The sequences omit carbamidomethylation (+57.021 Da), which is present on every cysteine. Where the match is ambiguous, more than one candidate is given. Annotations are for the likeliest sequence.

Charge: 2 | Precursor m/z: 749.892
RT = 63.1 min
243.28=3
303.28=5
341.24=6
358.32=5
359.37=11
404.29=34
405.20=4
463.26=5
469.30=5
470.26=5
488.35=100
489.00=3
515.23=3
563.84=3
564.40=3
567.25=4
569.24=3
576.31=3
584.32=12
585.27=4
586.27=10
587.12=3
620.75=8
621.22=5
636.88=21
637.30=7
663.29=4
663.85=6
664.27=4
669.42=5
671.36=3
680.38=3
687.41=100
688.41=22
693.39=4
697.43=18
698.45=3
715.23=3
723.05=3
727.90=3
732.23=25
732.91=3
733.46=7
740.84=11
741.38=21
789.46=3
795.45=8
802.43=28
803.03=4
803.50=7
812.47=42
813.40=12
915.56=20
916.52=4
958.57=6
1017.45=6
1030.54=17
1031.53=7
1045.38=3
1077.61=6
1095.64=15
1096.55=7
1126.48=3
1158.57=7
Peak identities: y2 at 303.28; y3 at 404.29; y6 at 687.41; y7 at 802.43; y8 at 915.56; y9 at 1030.54; y10 at 1158.57; y11++ at 636.88; y12++ at 693.39; b3 at 341.24; b4 at 469.30; b5 at 584.32; b6 at 697.43; b7 at 812.47; b10 at 1095.64; b5-NH3 at 567.25; b6-NH3 at 680.38; b7-NH3 at 795.45; b10-H2O at 1077.61; prec-H2O++ at 740.84; y3 M+1 at 405.20; b5 M+1 at 585.27; y6 M+1 at 688.41; b6 M+1 at 698.45; b7 M+1 at 813.40; y8 M+1 at 916.52; y9 M+1 at 1031.53; b10 M+1 at 1096.55
Potential peptides:
* ILNQDLDPSVTQR (near certain)
Modifications: none; Chemical formula: C63H107N19O23; Theoretical neutral mass: 1497.7787 Da; Matched intensity: 59%; Bonds covered: 9 of 12; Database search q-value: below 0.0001; Protein match: Uncharacterized protein (AB1Y20_000582, A0AB34K695); Protein's organism: Prymnesium parvum; Observed mass: 1497.769 Da

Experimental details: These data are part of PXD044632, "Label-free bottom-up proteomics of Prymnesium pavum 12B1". Species of origin: Prymnesium parvum. Recorded for this sample: strain: 12B1; material: lyophilized cell pellet; extract: tryptic peptides (urea/SDS lysate). Protease: trypsin. MS instrument: Orbitrap Fusion | fragmentation: CID. The fragment scans are low resolution (about ±0.5 m/z).